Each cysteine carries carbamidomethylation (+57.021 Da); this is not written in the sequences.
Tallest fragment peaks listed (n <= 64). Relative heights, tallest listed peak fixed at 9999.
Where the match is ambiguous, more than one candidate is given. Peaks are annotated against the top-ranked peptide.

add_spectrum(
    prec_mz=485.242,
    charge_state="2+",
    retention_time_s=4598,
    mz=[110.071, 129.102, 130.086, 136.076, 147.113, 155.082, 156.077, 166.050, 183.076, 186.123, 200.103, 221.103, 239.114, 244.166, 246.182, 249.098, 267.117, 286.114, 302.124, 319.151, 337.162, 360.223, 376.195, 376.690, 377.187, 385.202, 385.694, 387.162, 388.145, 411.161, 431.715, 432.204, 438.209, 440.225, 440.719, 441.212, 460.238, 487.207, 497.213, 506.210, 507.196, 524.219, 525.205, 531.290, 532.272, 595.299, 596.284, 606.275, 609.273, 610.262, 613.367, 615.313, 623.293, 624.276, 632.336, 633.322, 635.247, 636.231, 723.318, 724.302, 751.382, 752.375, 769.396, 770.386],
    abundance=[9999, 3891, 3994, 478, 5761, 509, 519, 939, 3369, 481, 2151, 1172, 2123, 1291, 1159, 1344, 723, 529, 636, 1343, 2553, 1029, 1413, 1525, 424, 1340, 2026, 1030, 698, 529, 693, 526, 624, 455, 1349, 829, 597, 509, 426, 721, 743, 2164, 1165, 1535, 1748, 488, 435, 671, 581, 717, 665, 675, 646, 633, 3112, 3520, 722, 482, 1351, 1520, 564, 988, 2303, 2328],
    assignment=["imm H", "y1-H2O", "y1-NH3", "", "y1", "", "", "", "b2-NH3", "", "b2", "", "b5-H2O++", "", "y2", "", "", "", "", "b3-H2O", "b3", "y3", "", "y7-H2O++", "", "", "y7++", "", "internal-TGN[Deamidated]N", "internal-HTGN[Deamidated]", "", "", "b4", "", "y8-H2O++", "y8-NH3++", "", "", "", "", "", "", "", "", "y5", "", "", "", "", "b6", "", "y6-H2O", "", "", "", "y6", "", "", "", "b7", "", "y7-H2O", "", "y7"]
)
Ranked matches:
1) AQHTGN[Deamidated]NVK, probability 90%
2) AQHTGNN[Deamidated]VK, probability 10%
The site of the modification is ambiguous.
Source protein: Xanthine dehydrogenase/oxidase (XDH, P47989) | Location: 1284-1292 | Neutral mass: 968.469 Da | Residues whose order the peaks leave open: A1-Q2, G5-N6

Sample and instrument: The specimen is from Homo sapiens. Proteolysis was carried out with trypsin. Fragmentation was done with HCD.